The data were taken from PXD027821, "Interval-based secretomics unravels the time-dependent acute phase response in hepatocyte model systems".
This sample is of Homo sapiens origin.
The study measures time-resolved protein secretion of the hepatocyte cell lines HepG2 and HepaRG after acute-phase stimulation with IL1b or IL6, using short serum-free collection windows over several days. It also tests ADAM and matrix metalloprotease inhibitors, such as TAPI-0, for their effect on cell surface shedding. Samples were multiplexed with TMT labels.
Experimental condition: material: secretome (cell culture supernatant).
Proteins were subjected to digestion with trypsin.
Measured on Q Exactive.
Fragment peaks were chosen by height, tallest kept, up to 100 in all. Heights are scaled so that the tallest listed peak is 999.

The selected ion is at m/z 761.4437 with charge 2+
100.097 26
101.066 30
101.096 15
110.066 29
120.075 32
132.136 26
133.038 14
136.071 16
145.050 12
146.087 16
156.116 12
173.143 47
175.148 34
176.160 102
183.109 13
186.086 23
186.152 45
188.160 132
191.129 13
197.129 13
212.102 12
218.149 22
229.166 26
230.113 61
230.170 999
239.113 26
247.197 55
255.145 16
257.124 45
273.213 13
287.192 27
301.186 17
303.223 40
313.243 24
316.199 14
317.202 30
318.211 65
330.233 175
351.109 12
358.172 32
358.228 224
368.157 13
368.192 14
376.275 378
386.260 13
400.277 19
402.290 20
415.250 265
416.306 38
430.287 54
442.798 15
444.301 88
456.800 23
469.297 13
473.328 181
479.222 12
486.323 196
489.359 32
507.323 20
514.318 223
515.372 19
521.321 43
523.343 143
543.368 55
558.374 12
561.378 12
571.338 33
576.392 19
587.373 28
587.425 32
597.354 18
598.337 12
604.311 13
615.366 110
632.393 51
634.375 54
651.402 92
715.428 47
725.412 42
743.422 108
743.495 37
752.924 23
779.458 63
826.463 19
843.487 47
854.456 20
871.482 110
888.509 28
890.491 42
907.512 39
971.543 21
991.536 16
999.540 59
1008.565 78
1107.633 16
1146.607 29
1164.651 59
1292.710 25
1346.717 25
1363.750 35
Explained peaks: 376.275: y1, 523.343: y2, 651.402: y3, 779.458: y4, 907.512: y5, 1008.565: y6, 1107.633: y7, 1164.651: y8, 358.228: b1, 415.250: b2, 514.318: b3, 615.366: b4, 743.422: b5, 871.482: b6, 999.540: b7, 1146.607: b8, 634.375: y3-17, 890.491: y5-17, 991.536: y6-17, 597.354: b4-18, 598.337: b4-17, 725.412: b5-18, 854.456: b6-17, 330.233: a1, 486.323: a3, 587.373: a4, 715.428: a5, 843.487: a6, 971.543: a7, 752.924: precursor-17(2+), 212.102: internal-TQ-18, 230.113: internal-TQ, 257.124: internal-QQ, 358.172: internal-TQQ, 230.170: cleaved tag
Best hit: [+229.1629]-QGVTQQQFK[+229.1629]
Posterior probability: 0.99
Modified residues: a TMT 6/10/11-plex tag on the N-terminus and a TMT 6/10/11-plex tag on K9
Molecular formula: C62[13C]8H114N16[15N]2O19
Calculated monoisotopic mass: 1520.8717 Da
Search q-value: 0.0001
Protein match: Proteasome activator complex subunit 4 (PSME4, Q14997)
Location: 1017-1025
Species: Homo sapiens
Observed mass: 1520.873 Da
Order not shown by the fragments: none